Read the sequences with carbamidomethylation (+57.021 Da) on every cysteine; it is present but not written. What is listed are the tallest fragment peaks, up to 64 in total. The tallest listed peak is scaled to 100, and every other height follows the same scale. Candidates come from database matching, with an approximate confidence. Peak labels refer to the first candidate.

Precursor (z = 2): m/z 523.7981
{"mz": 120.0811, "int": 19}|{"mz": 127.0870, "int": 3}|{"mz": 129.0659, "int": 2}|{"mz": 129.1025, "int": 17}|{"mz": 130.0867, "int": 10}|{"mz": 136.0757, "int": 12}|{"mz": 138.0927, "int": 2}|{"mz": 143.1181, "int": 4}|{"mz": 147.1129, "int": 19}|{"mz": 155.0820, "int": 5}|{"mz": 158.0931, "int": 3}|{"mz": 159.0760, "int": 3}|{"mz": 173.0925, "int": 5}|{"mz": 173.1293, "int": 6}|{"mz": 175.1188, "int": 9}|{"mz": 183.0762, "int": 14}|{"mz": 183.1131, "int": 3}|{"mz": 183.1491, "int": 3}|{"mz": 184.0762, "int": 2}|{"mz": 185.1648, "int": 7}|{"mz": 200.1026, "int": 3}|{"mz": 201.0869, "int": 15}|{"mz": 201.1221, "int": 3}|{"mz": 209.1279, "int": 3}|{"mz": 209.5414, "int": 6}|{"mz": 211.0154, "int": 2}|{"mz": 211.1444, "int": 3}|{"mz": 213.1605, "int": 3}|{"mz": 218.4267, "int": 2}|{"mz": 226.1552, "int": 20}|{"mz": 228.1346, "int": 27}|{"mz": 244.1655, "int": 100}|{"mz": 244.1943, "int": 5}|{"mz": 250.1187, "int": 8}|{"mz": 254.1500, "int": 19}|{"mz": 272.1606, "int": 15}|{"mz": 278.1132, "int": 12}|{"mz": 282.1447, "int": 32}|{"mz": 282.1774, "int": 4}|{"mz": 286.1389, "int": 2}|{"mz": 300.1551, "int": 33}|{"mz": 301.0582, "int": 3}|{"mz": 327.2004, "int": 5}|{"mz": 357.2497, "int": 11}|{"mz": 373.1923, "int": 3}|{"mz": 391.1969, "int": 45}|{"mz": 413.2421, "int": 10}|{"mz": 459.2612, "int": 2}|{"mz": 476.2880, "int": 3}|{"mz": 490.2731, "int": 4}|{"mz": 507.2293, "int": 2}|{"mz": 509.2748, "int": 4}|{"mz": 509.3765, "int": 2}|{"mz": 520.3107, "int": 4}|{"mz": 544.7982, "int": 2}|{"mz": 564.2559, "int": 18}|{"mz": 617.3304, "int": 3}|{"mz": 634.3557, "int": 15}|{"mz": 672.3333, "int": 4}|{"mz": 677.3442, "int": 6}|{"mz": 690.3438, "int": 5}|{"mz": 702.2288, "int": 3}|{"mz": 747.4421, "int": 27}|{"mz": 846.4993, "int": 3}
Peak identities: y1 +K at 147.1129, y2 +P at 244.1655, y3 +L at 357.2497, y4 +Y at 520.3107, y5 +N at 634.3557, y6 +L at 747.4421, b2 +[+27.9949]-AT at 201.0869, b3 +V at 300.1551, b4 +L at 413.2421, b6 +NY at 690.3438, y1-H2O at 129.1025, y1-NH3 at 130.0867, y2-H2O at 226.1552, y5-NH3 at 617.3304, b2-H2O at 183.0762, b3-H2O at 282.1447, b5-H2O at 509.2748, b6-H2O at 672.3333, a2 at 173.0925, a3 at 272.1606, int TV-CO at 173.1293, int TV-H2O at 183.1131, int LP-CO at 183.1491, int VL-CO at 185.1648, int TV at 201.1221, int LP at 211.1444, int VL at 213.1605, int LN at 228.1346, int NY-CO at 250.1187, int NY at 278.1132, int VLN at 327.2004, int LNY at 391.1969, Y immonium at 136.0757
Candidates:
- [+27.9949]-ATVLNYLPK [0.85]
- something else [0.15]
Mods: formylation on the N-terminus | Molecular formula: C49H79N11O14 | Monoisotopic mass: 1045.5808 Da | Mass error: +0.8 ppm | Matched intensity: 77% | Cleavages seen: 7 of 8 | Protein match: Alpha-2-macroglobulin (A2M, Q7SIH1) | Location: 814-822 | Neutral mass: 1045.582 Da | Order not fixed by the main ion series: A1-T2

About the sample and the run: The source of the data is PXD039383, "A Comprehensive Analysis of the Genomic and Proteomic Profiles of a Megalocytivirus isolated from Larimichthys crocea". The sample is from Megalocytivirus sp. Conditions of this sample: strain: FD201807; material: supernatant of virus-infected cells; genome: OQ475017. Digestion of the proteins employed trypsin. MS2 spectra: HCD, acquired on Q Exactive HF.